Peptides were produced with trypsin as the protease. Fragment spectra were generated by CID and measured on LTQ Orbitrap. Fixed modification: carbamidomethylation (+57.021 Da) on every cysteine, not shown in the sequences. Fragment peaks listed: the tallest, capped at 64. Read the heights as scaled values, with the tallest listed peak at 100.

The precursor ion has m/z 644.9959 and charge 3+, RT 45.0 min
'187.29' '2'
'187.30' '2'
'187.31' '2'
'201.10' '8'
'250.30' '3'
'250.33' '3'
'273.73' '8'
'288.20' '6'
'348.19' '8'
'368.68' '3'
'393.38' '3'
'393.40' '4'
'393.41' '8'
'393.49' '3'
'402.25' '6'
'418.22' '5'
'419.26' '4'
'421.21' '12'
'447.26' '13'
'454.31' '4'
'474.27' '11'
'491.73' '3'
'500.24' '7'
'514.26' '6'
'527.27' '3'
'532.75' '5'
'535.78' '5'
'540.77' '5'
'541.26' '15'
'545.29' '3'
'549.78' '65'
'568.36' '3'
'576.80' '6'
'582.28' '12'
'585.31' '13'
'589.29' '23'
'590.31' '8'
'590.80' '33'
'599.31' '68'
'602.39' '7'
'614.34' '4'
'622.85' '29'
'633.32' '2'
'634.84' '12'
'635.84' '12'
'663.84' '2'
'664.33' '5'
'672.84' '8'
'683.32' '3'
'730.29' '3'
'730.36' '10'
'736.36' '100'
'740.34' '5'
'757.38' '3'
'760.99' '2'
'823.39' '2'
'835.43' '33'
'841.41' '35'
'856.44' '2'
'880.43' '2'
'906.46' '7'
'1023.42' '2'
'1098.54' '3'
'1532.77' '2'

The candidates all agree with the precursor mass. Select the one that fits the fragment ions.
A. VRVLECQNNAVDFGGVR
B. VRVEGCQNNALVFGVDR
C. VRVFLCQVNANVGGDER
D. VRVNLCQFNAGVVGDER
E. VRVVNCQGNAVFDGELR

The answer is E.

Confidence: 99%
Assignments: y2 (288.20); y6^2 (368.68); y7^2 (418.22); b4 (454.31); y4 (474.27); b9^2 (514.26); b10-18^2 (540.77); b10-17^2 (541.26); b10^2 (549.78); b5 (568.36); y5 (589.29); b11-18^2 (590.31); b11-17^2 (590.80); b11^2 (599.31); b12-18^2 (663.84); b12-17^2 (664.33); b12^2 (672.84); y12^2 (683.32); b13^2 (730.36); y6 (736.36); y13^2 (740.34); b15^2 (823.39); y7 (835.43); b7 (856.44); y8 (906.46); b10 (1098.54)